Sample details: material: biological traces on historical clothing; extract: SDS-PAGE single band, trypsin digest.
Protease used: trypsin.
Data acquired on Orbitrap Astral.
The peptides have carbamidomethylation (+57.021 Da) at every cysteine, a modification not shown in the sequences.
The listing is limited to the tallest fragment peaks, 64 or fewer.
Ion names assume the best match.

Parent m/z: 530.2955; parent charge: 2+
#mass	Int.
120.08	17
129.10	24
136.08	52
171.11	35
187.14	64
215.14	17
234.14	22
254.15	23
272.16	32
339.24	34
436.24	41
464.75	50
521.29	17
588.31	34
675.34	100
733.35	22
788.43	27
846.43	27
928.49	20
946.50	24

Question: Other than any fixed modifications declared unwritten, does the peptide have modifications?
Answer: No.

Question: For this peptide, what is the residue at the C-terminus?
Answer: That is lysine (K).

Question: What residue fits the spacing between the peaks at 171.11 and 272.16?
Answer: Difference 101.05, in line with threonine (T) (residue mass 101.05).

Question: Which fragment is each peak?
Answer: 675.34 y6; 187.14 int(TI-CO); 464.75 y9-H2O(2+); 436.24 y8-H2O(2+); 171.11 b2; 588.31 y5; 272.16 b3; 788.43 y7; 946.50 y9; 129.10 y1-H2O; 254.15 b3-H2O; 234.14 y2; 928.49 y9-H2O; 215.14 int(TI); 521.29 precursor-H2O(2+)

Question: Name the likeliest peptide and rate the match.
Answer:
* LGTISPWASK (99%)

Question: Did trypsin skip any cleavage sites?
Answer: Zero.

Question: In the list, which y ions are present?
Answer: y2, y5, y6, y7 and y9.

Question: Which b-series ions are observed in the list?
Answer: b2 and b3.

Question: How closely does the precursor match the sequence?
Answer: The expected m/z is 530.2953, making the error +0.4 ppm.